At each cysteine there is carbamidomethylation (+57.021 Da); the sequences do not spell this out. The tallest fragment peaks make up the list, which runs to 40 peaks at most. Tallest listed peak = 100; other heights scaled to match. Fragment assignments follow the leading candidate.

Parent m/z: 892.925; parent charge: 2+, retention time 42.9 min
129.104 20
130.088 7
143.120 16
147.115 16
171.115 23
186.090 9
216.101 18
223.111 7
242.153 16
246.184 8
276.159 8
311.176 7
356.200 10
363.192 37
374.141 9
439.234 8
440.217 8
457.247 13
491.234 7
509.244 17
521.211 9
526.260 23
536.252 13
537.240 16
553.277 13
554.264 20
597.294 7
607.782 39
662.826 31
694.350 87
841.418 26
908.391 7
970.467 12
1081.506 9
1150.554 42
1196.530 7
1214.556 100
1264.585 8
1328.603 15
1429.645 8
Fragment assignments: 147.12 (y1 +K); 276.16 (y2 +E); 363.19 (y3 +S); 526.26 (y4 +Y); 597.29 (y5 +A); 694.35 (y6 +P); 841.42 (y7 +F); 970.47 (y8 +E); 1214.56 (y10 +PM(+15.99)); 607.78 (y10^2+); 1328.60 (y11 +N); 1429.65 (y12 +T); 171.12 (b2 +GL); 242.15 (b3 +A); 356.20 (b4 +N); 457.25 (b5 +T); 129.10 (y1-18); 130.09 (y1-17); 1150.55 (y10-64); 439.23 (b5-18); 440.22 (b5-17); 553.28 (b6-18); 554.26 (b6-17); 143.12 (a2); 186.09 (int. AN); 216.10 (int. NT); 374.14 (int. PM(+15.99)E); 521.21 (int. PM(+15.99)EF)
Best match: GLANTNPM(+15.99)EFPAYSEK - confident
Modifications: oxidation on M8; Chemical formula: C78H117N19O27S; Calculated mass: 1783.8087 Da; Share of listed intensity explained: 82%; Cleavages seen: 13 of 15; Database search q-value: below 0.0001; Source protein: Acetyl-coenzyme A carboxylase carboxyl transferase subunit beta (accD, A0AAW8REC1); Location: 83-98; Precursor neutral mass: 1783.835 Da

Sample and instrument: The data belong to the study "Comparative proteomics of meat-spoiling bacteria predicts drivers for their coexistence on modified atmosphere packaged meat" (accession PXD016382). Sample details: material: bacterial cells; medium: meat simulation medium; time: exponential growth phase. Protease: trypsin. Instrument = Q Exactive HF-X; fragmentation = HCD.